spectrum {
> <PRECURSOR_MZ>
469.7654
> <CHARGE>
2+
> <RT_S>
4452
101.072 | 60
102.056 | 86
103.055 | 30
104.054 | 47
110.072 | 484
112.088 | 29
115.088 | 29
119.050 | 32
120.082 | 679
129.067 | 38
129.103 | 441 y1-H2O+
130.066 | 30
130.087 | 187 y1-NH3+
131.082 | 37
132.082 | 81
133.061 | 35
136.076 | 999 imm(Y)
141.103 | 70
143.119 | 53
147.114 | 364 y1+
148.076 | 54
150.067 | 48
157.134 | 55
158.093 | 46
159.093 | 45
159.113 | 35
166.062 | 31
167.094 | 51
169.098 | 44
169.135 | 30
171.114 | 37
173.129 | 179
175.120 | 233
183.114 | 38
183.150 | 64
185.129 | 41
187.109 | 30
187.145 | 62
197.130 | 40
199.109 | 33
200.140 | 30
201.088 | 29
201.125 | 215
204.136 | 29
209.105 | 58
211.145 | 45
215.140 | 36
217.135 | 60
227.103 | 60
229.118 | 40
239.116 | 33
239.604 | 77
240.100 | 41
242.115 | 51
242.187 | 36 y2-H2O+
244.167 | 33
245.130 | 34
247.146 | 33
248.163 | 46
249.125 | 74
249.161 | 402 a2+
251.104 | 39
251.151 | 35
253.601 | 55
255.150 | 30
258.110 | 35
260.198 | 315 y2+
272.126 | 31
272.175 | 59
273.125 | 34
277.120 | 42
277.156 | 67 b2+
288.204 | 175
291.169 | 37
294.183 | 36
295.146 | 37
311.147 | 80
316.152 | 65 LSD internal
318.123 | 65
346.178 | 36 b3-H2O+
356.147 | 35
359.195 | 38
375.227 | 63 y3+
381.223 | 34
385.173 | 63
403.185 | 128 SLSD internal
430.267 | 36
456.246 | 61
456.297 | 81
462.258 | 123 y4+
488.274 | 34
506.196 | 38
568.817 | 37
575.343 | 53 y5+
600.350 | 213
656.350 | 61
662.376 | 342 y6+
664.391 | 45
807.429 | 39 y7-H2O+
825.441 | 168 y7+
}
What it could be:
1. IYSLSDLK | 0.99
Protein: Phosphatase (CAALFM_C400580WA, A0A1D8PL33) | Species: Candida albicans | Observed mass: 937.516 Da | Residues the ladder does not order: none

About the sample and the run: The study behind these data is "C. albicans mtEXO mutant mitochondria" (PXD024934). Origin (species): Candida albicans. Digestion protease: trypsin. Measured on LTQ Orbitrap Elite (HCD).